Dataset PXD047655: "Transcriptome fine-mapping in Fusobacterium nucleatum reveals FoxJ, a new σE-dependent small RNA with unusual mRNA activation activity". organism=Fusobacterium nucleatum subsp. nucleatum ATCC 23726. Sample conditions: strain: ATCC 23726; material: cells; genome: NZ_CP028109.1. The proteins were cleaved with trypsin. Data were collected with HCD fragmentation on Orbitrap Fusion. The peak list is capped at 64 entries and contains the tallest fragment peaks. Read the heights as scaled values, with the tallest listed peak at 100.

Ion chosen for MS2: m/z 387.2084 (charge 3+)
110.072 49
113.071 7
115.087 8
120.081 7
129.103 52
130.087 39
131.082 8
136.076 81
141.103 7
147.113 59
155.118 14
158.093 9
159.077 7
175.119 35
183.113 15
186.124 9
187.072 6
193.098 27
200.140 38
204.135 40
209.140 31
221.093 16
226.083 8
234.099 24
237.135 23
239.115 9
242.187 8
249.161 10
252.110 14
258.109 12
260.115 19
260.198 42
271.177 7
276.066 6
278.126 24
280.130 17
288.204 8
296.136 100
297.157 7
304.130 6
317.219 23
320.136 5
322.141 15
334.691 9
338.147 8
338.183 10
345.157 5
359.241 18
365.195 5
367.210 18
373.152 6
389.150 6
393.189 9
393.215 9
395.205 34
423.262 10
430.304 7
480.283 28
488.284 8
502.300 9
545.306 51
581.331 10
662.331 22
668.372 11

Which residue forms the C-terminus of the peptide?
It is lysine (K).

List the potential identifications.
- GTHVPSTGYLK	almost certain, 99%

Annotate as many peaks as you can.
110.072 = imm. H; 129.103 = y1-H2O; 130.087 = y1-NH3; 131.082 = a2; 136.076 = imm. Y; 147.113 = y1; 159.077 = b2; 193.098 = internal-GY-CO; 209.140 = internal-HV-CO; 221.093 = internal-GY; 237.135 = internal-HV; 239.115 = internal-TH; 242.187 = y2-H2O; 260.198 = y2; 278.126 = b3-H2O; 296.136 = b3; 304.130 = internal-TGY-H2O; 322.141 = internal-TGY; 338.183 = internal-THV; 367.210 = a4; 395.205 = b4; 423.262 = y3; 480.283 = y4; 581.331 = y5; 662.331 = b7-H2O

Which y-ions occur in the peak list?
y1, y2, y3, y4 and y5.

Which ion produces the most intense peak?
The annotation at m/z 296.136 is b3, which stands for the first 3 residues (GTH), charge 1+.